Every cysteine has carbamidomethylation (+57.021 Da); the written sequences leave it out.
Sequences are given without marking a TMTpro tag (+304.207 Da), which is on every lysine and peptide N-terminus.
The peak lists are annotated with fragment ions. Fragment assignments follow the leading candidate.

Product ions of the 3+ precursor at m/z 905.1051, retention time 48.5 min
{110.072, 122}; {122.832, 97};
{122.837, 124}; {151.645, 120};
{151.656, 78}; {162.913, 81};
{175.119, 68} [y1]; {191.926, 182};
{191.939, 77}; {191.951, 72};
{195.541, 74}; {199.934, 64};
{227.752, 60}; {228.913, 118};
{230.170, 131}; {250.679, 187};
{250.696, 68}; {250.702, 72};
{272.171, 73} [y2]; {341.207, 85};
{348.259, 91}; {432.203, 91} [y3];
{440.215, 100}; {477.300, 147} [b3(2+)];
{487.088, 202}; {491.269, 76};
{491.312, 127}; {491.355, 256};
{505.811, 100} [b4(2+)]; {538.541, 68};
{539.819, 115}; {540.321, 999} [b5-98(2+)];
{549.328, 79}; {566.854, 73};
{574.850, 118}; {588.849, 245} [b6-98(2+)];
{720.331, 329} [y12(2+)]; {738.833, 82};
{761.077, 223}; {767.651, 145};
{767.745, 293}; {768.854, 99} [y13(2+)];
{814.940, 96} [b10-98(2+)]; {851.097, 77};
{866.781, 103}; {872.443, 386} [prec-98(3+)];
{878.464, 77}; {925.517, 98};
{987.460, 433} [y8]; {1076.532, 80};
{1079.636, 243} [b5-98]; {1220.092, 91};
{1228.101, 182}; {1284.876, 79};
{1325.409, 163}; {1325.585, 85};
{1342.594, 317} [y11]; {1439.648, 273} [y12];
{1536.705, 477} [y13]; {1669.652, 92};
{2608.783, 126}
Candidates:
#1 KSEGS[+79.9663]PPPEEPEVTECPR [very strong]
Matched intensity: 46%; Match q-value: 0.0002; From protein: Signal-induced proliferation-associated 1-like protein 2 (Sipa1l2, Q80TE4); Protein's organism: Mus musculus; Observed mass: 2712.293 Da; Order not shown by the fragments: K1-E3, P8-E10, P11-E15

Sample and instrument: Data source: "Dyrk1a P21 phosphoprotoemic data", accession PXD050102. Species of origin: Mus musculus. Sample details: material: whole brain; time: postnatal day 21; extract: phosphopeptide immunoaffinity enrichment. Enzyme used for proteolysis: trypsin. Recorded with HCD fragmentation (instrument: Orbitrap Fusion).